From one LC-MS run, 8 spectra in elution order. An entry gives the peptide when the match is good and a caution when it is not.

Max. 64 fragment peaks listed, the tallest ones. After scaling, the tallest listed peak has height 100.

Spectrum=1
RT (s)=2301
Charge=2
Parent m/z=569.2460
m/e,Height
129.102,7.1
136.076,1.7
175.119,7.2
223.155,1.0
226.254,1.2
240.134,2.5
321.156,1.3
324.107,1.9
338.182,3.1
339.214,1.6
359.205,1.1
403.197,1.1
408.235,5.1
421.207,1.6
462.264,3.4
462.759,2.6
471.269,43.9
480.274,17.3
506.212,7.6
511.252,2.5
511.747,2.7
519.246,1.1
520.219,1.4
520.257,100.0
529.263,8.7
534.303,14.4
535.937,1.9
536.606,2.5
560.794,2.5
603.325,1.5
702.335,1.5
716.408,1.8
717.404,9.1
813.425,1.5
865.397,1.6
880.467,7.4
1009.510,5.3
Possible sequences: {"RS[+79.9663]LS[+79.9663]PVYR": "very strong, 99%"}
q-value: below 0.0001
Ions assigned: {"Imm-Y": 136.076, "y1": 175.119, "y2-NH3": 321.156, "b2": 324.107, "y2": 338.182, "b3-H3PO4": 339.214, "b4-H3PO4": 506.212, "p-H3PO4++": 520.257, "y4": 534.303, "y5-H3PO4": 603.325, "b6-H3PO4": 702.335, "y6-H3PO4": 716.408, "b7-H3PO4": 865.397}
Probably co-isolated: KEYPNAFIR, 2+, precursor 569.31. Ions: b3 421.207, y6 717.404, y7 880.467, y8 1009.510

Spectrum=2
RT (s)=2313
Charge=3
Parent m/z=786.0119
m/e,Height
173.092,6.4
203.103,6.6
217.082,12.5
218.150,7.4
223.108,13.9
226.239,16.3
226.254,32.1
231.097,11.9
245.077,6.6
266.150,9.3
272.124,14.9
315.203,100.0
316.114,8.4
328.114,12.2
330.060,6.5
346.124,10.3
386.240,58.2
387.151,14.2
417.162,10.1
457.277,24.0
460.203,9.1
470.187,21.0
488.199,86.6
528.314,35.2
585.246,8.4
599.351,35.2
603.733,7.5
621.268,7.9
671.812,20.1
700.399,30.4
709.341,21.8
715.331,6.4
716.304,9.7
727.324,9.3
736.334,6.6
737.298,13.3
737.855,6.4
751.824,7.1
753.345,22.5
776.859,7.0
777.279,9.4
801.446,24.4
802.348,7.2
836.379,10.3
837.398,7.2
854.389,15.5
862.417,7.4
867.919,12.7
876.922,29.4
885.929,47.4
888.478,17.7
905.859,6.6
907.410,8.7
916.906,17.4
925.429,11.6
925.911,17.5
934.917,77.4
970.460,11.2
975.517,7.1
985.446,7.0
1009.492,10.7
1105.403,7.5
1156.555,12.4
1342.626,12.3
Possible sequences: {"AAEDTPPATASS[+79.9663]DSSSTTAAAAPAK": "very weak, 35%", "AAEDTPPATASSDS[+79.9663]SSTTAAAAPAK": "very weak, 35%", "AAEDTPPATAS[+79.9663]SDSSSTTAAAAPAK": "very weak, 20%"}
Same sequence; the site is what is uncertain.
Ions assigned (best match): {"int. AT": 173.092, "int. TT": 203.103, "int. DT": 217.082, "y2": 218.150, "int. ED": 245.077, "int. PPA": 266.150, "b3": 272.124, "y3": 315.203, "int. AED": 316.114, "int. EDT-H2O": 328.114, "int. EDT": 346.124, "y4": 386.240, "b4": 387.151, "int. AEDT": 417.162, "y5": 457.277, "a5": 460.203, "b5-H2O": 470.187, "b5": 488.199, "y6": 528.314, "b6": 585.246, "y7": 599.351, "y8": 700.399, "y15++": 716.304, "y16++": 751.824, "b8": 753.345, "y9": 801.446, "y17++": 802.348, "b9-H2O": 836.379, "y19-H3PO4++": 837.398, "b9": 854.389, "y20-H3PO4++": 885.929, "y10": 888.478, "b10-H2O": 907.410, "b10": 925.429, "y20-H2O++": 925.911, "y20++": 934.917, "y11": 975.517, "y21++": 985.446}

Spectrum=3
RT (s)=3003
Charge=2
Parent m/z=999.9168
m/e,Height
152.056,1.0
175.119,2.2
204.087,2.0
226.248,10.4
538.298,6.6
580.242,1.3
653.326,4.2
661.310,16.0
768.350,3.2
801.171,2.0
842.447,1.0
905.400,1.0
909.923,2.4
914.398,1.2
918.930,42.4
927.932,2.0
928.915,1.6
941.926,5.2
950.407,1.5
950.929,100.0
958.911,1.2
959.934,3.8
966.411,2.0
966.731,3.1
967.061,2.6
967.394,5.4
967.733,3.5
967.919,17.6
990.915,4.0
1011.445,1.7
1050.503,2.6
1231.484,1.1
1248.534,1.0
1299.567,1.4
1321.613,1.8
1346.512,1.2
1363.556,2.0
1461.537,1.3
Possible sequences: {"TYM[+15.9949]VS[+79.9663]PGRQDDDLYSR": "moderate, 80%", "T[+79.9663]YM[+15.9949]VSPGRQDDDLYSR": "very weak, 5%"}
Same sequence; the site is what is uncertain.
Ions assigned (best match): {"y1": 175.119, "y4": 538.298, "b5-H3PO4": 580.242, "y5": 653.326, "y11++": 661.310, "y6": 768.350, "p-H3PO4++": 950.929, "p-CH4SO++": 967.919, "p-H2O++": 990.915, "y8": 1011.445, "b10": 1231.484, "b11-H3PO4": 1248.534, "y11": 1321.613, "b11": 1346.512, "b12-H3PO4": 1363.556, "b12": 1461.537}

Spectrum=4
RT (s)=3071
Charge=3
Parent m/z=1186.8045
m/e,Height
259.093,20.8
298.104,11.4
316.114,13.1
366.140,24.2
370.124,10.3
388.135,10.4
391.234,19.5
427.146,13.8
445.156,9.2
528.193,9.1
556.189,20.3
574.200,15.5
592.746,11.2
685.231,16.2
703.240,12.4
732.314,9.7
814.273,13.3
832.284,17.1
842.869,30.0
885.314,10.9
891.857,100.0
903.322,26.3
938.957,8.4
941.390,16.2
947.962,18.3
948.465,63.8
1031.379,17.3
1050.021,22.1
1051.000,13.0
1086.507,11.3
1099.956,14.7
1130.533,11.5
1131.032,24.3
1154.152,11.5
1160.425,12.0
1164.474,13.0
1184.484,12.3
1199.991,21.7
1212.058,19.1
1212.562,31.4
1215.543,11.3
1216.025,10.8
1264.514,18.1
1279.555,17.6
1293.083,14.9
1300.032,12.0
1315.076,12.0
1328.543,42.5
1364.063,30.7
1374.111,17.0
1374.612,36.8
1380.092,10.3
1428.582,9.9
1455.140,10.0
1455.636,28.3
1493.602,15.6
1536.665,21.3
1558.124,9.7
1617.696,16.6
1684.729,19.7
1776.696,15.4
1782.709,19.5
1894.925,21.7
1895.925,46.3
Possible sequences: {"EGEEEEEAGAEAETTDVPENEEPEKS[+79.9663]EETER": "moderate, 65%", "EGEEEEEAGAEAETTDVPENEEPEKSEET[+79.9663]ER": "very weak, 30%"}
Same sequence; the site is what is uncertain.
Ions assigned (best match): {"int. EE": 259.093, "b3-H2O": 298.104, "b3": 316.114, "int. EEE-H2O": 370.124, "int. EEE": 388.135, "b4-H2O": 427.146, "b4": 445.156, "b5-H2O": 556.189, "b5": 574.200, "y9++": 592.746, "b6-H2O": 685.231, "b6": 703.240, "y6-H3PO4": 732.314, "b7-H2O": 814.273, "b7": 832.284, "y14-H3PO4++": 842.869, "b8-H2O": 885.314, "y14++": 891.857, "b8": 903.322, "y15++": 941.390, "b10": 1031.379, "y9-H3PO4": 1086.507, "y18++": 1099.956, "p-H3PO4+++": 1154.152, "b11": 1160.425, "y19++": 1164.474, "y9": 1184.484, "y20++": 1199.991, "y10-H3PO4": 1215.543, "y21++": 1264.514, "y23-H3PO4++": 1279.555, "y22++": 1300.032, "y24-H3PO4++": 1315.076, "y23++": 1328.543, "y24++": 1364.063, "y25++": 1428.582, "y14-H3PO4": 1684.729, "b17": 1776.696, "y14": 1782.709}

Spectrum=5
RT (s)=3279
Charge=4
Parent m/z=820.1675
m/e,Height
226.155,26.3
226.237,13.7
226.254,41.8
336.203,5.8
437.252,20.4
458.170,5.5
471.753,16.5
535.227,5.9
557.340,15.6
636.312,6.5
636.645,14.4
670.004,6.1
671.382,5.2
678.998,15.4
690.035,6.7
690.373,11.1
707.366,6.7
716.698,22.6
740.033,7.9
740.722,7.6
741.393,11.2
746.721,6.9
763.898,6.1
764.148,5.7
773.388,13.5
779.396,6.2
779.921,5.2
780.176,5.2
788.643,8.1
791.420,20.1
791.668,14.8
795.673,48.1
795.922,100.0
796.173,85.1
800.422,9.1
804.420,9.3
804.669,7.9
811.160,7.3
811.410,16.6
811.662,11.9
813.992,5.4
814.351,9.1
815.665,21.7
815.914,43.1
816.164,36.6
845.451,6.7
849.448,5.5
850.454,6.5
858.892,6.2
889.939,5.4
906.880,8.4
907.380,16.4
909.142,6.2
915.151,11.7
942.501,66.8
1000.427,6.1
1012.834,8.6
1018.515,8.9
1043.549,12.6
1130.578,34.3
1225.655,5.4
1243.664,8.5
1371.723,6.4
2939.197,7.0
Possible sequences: {"KPQT[+79.9663]PTPKPM[+15.9949]TQPIHQQISTPSSNPVSVR": "strong, 85%"}
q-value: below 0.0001; Protein's organism: Arabidopsis thaliana
Ions assigned: {"b2": 226.155, "b3-H2O": 336.203, "b4-H3PO4": 437.252, "y9++": 471.753, "b4": 535.227, "y5": 557.340, "b16+++": 636.312, "b16+++ iso1": 636.645, "y6": 671.382, "b17+++": 678.998, "b18+++": 716.698, "y7-NH3": 741.393, "b20+++": 779.396, "p-H3PO4++++": 795.673, "p-H3PO4++++ iso1": 795.922, "p-H3PO4++++ iso2": 796.173, "p-H2O++++": 815.665, "p-NH3++++": 815.914, "p-NH3++++ iso1": 816.164, "y8": 845.451, "b15++": 889.939, "y25+++": 915.151, "y9": 942.501, "y10": 1043.549, "y11": 1130.578, "y12-H2O": 1225.655, "y12": 1243.664, "y13": 1371.723}

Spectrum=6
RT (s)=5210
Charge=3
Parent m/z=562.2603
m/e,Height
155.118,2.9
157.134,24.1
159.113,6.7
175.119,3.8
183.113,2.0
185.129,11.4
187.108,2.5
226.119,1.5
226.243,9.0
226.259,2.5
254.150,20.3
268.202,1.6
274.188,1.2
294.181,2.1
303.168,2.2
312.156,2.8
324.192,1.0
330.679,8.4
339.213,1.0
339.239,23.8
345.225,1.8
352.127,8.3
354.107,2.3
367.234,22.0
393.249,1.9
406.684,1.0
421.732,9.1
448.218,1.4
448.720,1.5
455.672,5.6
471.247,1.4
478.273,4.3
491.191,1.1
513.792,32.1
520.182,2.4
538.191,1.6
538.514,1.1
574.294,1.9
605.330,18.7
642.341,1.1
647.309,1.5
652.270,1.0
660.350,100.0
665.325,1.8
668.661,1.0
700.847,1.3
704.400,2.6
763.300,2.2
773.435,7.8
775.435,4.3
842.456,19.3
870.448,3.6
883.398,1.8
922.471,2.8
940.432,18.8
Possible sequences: {"SVS[+79.9663]PSPQM[+15.9949]AVPDVFK": "strong, 85%"}
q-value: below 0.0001; Protein's organism: Arabidopsis thaliana
Ions assigned: {"a2": 159.113, "b2": 187.108, "y2": 294.181, "y5++": 303.168, "b3": 354.107, "y3": 393.249, "b5-H2O": 520.182, "b5": 538.191, "y10++": 574.294, "y5": 605.330, "b7-H3PO4": 665.325, "y13-H3PO4++": 700.847, "y6": 704.400, "b7": 763.300, "y7": 775.435, "b9-H3PO4": 883.398, "y8": 922.471}

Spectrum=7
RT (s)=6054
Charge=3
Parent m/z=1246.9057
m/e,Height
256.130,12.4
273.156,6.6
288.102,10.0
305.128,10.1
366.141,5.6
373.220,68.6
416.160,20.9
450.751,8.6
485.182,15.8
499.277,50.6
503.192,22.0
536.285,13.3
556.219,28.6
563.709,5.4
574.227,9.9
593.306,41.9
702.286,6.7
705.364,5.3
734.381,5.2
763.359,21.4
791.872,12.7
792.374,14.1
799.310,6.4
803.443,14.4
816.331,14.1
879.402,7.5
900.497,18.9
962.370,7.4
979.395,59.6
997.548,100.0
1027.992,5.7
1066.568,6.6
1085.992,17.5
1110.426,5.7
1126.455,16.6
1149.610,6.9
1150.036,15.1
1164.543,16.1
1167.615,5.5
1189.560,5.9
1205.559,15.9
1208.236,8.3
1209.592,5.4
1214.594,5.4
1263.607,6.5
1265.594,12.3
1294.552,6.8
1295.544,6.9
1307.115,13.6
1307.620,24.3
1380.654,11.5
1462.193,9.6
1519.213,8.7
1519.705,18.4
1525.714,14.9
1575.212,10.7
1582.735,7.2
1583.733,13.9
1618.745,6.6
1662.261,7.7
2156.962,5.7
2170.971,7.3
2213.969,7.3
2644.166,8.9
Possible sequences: {"[+42.0106]-MNQSAQNYFSVQKPSETSSGPYTS[+79.9663]PPPIGYPTR": "strong, 90%", "[+42.0106]-MNQSAQNYFSVQKPSETSSGPY[+79.9663]TSPPPIGYPTR": "very weak, 5%"}
Same sequence; the site is what is uncertain.
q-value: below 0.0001
Ions assigned (best match): {"b2": 288.102, "y3": 373.220, "b3": 416.160, "y8++": 450.751, "b4-H2O": 485.182, "y9++": 499.277, "b4": 503.192, "y4": 536.285, "b5-H2O": 556.219, "b5": 574.227, "y5": 593.306, "b6": 702.286, "y13++": 763.359, "y14++": 791.872, "y14++ iso1": 792.374, "b7-NH3": 799.310, "y7": 803.443, "b7": 816.331, "y8": 900.497, "b8-NH3": 962.370, "b8": 979.395, "y9": 997.548, "y10-H3PO4": 1066.568, "y20++": 1085.992, "b9": 1126.455, "y21++": 1150.036, "y10": 1164.543, "y11-H3PO4": 1167.615, "y22-NH3++": 1205.559, "y23++": 1263.607, "y11": 1265.594, "b11-H2O": 1294.552, "b11-NH3": 1295.544, "y24++": 1307.115, "y24++ iso1": 1307.620, "y25++": 1380.654, "y26++": 1462.193, "y27++": 1519.213, "y27++ iso1": 1519.705, "y13": 1525.714, "y14": 1582.735, "y29++": 1618.745, "y30++": 1662.261, "b19": 2156.962, "y20": 2170.971, "b20": 2213.969, "b24-H3PO4": 2644.166}

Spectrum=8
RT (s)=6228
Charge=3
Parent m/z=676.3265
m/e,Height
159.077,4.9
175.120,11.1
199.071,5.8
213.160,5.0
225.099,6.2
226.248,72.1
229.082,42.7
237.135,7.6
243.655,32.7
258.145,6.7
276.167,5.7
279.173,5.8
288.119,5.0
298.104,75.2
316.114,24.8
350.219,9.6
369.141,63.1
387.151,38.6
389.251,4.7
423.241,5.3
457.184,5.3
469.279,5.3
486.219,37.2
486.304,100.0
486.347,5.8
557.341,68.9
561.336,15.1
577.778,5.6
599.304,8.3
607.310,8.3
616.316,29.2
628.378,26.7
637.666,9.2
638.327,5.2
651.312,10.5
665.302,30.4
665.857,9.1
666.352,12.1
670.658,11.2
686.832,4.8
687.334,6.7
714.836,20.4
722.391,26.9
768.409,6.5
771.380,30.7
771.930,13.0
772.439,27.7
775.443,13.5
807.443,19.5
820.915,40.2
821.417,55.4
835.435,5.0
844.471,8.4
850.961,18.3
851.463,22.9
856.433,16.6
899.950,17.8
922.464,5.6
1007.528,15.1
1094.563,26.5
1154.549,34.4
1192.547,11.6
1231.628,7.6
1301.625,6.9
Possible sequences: {"[+42.0106]-GESAVLVHSYS[+79.9663]FAAPITR": "very strong, 99%"}
Ions assigned: {"int. SA": 159.077, "y1": 175.120, "int. VL": 213.160, "int. HS": 225.099, "b2": 229.082, "int. VH": 237.135, "y4++": 243.655, "int. SAV": 258.145, "y2": 276.167, "y5++": 279.173, "a3": 288.119, "b3-H2O": 298.104, "b3": 316.114, "int. LVH": 350.219, "b4-H2O": 369.141, "b4": 387.151, "y3": 389.251, "y4-NH3": 469.279, "b5": 486.219, "y4": 486.304, "y5": 557.341, "b11-H3PO4++": 577.778, "b6": 599.304, "y11-H3PO4++": 616.316, "y6": 628.378, "b12-H3PO4++": 651.312, "y11++": 665.302, "p-NH3+++": 670.658, "b13-H3PO4++": 686.832, "b13-H3PO4++ iso1": 687.334, "y12++": 714.836, "y13-H3PO4++": 722.391, "y13++": 771.380, "y14-H3PO4++": 771.930, "y7": 775.443, "y15-H3PO4++": 807.443, "y14++": 820.915, "y14++ iso1": 821.417, "b8": 835.435, "y8-H3PO4": 844.471, "y16-H3PO4++": 850.961, "y16-H3PO4++ iso1": 851.463, "y15++": 856.433, "y16++": 899.950, "b9": 922.464, "y9-H3PO4": 1007.528, "y10-H3PO4": 1094.563, "b11-H3PO4": 1154.549, "y10": 1192.547, "y11-H3PO4": 1231.628, "b12-H3PO4": 1301.625}

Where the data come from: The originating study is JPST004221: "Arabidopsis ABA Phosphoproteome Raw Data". Sample: Arabidopsis thaliana. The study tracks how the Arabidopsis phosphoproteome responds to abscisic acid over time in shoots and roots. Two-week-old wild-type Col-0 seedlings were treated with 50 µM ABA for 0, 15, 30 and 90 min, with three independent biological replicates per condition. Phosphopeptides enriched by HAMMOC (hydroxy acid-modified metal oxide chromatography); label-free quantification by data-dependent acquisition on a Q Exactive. Experimental condition: strain: Col-0; genotype: wild type; material: shoot; treatment: abscisic acid (ABA); dose: 50 µM; time: 90 min; extract: phosphopeptide enrichment (HAMMOC). The peptides come from proteins digested with trypsin. MS/MS on Q Exactive, fragmentation by HCD.